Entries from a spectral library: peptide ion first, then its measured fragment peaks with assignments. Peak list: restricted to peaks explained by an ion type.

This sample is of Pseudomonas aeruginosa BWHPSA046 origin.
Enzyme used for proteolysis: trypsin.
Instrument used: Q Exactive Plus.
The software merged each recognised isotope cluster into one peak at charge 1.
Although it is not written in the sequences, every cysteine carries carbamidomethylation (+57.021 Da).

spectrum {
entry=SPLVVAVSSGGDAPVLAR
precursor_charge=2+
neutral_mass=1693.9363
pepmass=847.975
Mass|INTENSITY [%]|label
175.119|12|y1
244.094|7|GDA internal
298.177|32|b3
301.113|12|GGDA internal
310.213|6|PLV internal
369.250|16|a4
397.244|30|b4
496.316|17|b5
567.350|22|b6
626.400|22|y6
666.417|6|b7
855.468|34|y9
942.501|25|y10
1029.534|100|y11
1128.606|42|y12
1199.639|58|y13
1298.712|55|y14
}
Estimated confidence: 99%

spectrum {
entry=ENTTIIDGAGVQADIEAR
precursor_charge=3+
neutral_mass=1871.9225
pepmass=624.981
Mass|INTENSITY [%]|label
175.120|15|y1
201.088|6|EA internal
201.123|18|ID-CO internal
215.138|3|TI internal
216.099|4|a2
226.083|6|b2-H2O
228.135|3|VQ internal
229.119|6|ID internal
244.094|10|b2
246.156|18|y2
285.158|4|GVQ internal
301.116|4|DGAG internal
327.133|5|b3-H2O
375.199|17|y3
392.697|14|y7-H2O²⁺
401.706|4|y7²⁺
428.180|11|b4-H2O
488.282|25|y4
541.261|15|b5-H2O
559.273|6|b5
603.309|44|y5
654.343|5|b6-H2O
674.347|70|y6
784.400|6|y7-H2O
785.378|28|y7-NH3
802.404|100|y7
901.474|4|y8
954.452|3|b10-H2O
958.500|15|y9
972.454|7|b10
1086.557|4|y11
1201.578|5|y12
}
Estimated confidence: 99%